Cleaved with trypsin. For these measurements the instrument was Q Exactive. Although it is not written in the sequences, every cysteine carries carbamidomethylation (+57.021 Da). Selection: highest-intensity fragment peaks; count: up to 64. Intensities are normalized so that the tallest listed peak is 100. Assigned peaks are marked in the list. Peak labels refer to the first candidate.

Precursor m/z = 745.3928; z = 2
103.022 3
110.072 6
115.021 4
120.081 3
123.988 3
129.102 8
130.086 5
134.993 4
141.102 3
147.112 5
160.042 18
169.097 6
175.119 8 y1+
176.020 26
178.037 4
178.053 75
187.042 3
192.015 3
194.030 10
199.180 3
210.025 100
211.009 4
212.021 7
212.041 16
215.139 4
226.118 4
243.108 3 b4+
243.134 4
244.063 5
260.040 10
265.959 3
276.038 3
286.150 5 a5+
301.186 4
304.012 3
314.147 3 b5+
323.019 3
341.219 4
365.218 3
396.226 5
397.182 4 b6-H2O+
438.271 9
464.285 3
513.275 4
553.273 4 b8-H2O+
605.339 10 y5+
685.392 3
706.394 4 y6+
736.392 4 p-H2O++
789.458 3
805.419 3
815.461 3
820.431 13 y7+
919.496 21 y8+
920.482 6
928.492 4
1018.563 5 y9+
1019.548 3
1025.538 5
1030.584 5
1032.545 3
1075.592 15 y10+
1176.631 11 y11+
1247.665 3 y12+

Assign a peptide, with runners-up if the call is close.
GAGGATGVVNTPAYVR
Posterior probability: 0.99
Other candidates: none in contention

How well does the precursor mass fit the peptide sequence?
The error is +1.7 ppm, given a calculated m/z of 745.3915.

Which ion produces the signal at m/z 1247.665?
That's y12+ at m/z 1247.665, in other words the last 12 residues (ATGVVNTPAYVR), charge 1+.

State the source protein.
Cell division cycle 5, isoform A (Cdc5, Q9W0R0), residues 433 to 448.

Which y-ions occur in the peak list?
y1, y5, y6, y7, y8, y9, y10, y11 and y12.